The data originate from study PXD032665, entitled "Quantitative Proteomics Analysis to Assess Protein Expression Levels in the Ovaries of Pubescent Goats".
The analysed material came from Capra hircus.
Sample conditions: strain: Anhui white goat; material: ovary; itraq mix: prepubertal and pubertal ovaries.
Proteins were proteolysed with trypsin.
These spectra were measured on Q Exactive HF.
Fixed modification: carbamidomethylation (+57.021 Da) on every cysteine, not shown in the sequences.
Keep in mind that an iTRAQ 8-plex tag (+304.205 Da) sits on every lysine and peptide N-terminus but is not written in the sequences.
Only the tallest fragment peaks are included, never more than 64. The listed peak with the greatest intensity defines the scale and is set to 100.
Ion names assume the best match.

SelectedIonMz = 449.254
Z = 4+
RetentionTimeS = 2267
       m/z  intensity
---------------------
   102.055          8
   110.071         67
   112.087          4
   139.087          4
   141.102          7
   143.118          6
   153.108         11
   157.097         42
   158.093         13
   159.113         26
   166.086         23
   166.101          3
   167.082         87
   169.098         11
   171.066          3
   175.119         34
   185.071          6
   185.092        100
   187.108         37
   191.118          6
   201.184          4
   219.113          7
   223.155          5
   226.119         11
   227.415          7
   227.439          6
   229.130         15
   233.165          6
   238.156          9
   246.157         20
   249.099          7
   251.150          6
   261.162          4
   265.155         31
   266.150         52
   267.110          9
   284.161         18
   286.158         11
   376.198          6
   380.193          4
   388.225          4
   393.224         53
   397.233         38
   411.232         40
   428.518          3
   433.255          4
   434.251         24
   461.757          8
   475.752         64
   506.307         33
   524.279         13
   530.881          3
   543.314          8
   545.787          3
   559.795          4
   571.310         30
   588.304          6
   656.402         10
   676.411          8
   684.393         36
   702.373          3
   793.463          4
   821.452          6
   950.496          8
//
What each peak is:
102.055: immonium E
110.071: immonium H
112.087: immonium R-NH3
141.102: int PA-CO
158.093: y1-NH3
169.098: int PA
175.119: y1
191.118: int FA-CO
219.113: int FA
223.155: int HL-CO
226.119: int PAG
229.130: y2-NH3
246.157: y2
249.099: int HE-H2O
251.150: int HL
267.110: int HE
286.158: b2^2
376.198: y3-NH3
380.193: int LHE
393.224: y3
411.232: b4^2
434.251: b1
475.752: b5^2
506.307: y4
524.279: b6^2
543.314: a2
559.795: b7^2
571.310: b2
588.304: b8^2
656.402: a3
676.411: y6
684.393: b3
793.463: a4
821.452: b4
950.496: b5
Peptide: EHLHEPAGLLFAR - 0.99
Explained intensity: 52% | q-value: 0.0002 | Precursor neutral mass: 1792.987 Da | Order not fixed by the main ion series: none